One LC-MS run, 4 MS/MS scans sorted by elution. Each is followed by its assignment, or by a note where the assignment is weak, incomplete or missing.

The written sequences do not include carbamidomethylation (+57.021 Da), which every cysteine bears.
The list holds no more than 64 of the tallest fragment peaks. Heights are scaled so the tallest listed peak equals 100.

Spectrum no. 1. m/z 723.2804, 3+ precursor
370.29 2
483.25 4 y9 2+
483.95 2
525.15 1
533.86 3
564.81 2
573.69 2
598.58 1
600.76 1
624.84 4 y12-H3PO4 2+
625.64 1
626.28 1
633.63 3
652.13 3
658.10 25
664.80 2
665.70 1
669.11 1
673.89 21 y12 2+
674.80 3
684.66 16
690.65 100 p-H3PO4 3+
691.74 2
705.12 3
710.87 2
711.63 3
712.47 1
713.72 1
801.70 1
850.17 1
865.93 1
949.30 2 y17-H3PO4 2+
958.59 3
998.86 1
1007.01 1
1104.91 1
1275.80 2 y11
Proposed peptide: TAS[Phospho]EGS[Phospho]EAET[Phospho]PEAPKQPAK (confidence 70%) or T[Phospho]ASEGS[Phospho]EAET[Phospho]PEAPKQPAK (confidence 15%) or something else (confidence 15%)
Positional isomers that this scan does not fully resolve.
Species: Mus musculus

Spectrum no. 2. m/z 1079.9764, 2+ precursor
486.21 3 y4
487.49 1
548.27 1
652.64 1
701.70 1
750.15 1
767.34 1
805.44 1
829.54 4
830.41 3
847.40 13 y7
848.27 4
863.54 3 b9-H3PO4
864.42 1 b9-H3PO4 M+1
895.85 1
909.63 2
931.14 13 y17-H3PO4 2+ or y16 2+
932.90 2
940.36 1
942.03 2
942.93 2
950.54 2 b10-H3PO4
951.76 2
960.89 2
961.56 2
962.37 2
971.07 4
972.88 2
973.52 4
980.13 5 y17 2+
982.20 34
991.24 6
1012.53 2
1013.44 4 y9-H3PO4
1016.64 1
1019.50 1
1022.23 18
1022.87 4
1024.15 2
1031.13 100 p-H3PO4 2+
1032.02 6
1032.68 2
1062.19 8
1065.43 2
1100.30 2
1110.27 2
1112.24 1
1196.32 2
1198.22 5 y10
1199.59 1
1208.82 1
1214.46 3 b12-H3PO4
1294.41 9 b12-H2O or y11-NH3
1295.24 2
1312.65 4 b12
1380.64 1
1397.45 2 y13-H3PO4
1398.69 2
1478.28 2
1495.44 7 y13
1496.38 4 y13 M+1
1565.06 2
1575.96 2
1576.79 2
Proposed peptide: LSPAKS[Phospho]PSLSPS[Phospho]PPS[Phospho]PIEK (confidence 75%) or LSPAKS[Phospho]PSLS[Phospho]PSPPS[Phospho]PIEK (confidence 10%) or LS[Phospho]PAKSPSLSPS[Phospho]PPS[Phospho]PIEK (confidence 5%)
Positional isomers that this scan does not fully resolve.
Species: Mus musculus

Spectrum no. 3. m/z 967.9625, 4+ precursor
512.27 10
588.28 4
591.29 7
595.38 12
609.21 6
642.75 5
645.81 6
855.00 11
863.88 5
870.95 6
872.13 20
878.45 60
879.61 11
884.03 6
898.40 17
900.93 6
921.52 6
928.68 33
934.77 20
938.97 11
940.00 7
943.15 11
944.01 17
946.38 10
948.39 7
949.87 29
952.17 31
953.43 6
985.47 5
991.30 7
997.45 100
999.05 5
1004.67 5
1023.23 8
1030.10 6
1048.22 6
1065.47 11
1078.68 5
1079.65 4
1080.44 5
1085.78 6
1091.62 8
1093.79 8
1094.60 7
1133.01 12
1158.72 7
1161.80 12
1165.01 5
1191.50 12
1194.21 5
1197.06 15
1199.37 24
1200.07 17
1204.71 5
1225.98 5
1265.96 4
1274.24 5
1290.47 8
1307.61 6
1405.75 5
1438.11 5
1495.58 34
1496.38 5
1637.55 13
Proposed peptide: unassigned

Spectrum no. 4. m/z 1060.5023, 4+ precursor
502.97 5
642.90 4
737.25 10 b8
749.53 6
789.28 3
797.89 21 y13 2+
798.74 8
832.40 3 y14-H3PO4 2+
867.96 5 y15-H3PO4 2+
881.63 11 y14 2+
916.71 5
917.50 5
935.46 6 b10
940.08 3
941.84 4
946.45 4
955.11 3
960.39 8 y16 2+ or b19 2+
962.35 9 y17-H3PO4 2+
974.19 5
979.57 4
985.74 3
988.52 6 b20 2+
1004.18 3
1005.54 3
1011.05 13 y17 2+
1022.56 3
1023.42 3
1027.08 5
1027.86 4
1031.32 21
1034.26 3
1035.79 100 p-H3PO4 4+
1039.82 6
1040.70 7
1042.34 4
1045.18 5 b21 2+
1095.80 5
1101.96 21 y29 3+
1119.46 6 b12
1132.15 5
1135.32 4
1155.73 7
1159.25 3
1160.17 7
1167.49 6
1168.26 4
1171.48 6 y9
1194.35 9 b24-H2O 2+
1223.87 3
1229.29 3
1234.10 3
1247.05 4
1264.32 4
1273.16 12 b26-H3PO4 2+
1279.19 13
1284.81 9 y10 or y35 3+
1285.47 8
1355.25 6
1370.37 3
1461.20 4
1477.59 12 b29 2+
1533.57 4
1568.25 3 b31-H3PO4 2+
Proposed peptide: LAEAPSPAPTPSPTPLEDFGLQTSAS[Phospho]PGRLS[Phospho]PDFVEELR as its M+2 isotope (confidence 85%) or something else (confidence 15%)
Molecular formula: C181H284N46O67P2
Calculated monoisotopic mass: 4235.9705 Da
Matched intensity: 55%
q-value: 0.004

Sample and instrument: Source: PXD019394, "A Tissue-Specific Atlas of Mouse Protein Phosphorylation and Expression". The sample comes from Mus musculus. Digestion protease: trypsin. MS instrument: LTQ Orbitrap | fragmentation: CID. Low-resolution MS/MS; allow 0.5 m/z on fragment masses.